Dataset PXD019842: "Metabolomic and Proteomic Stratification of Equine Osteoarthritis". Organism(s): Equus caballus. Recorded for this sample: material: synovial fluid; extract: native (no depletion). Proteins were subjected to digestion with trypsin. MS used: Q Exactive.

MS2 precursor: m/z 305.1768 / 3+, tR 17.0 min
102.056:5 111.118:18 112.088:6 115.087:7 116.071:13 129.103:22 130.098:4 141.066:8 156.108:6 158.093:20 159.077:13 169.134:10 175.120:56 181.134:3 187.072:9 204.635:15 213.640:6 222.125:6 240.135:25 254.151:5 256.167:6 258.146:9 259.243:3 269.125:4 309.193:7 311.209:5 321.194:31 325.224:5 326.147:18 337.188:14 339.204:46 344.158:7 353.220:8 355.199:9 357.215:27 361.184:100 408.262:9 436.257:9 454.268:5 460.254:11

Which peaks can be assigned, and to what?
175.120 [y1+ +R] | 361.184 [y3+ +GE] | 460.254 [y4+ +V] | 258.146 [b2+ +EK] | 357.215 [b3+ +V] | 454.268 [b4+ +P] | 158.093 [y1-NH3+] | 344.158 [y3-NH3+] | 240.135 [b2-H2O+] | 339.204 [b3-H2O+] | 436.257 [b4-H2O+] | 102.056 [a1+] | 159.077 [int. GE-CO] | 187.072 [int. GE] | 254.151 [int. PVG] | 325.224 [int. KVP] | 353.220 [int. VPVG] | 112.088 [imm R-NH3]

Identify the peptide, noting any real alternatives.
EKVPVGER (confidence 0.99)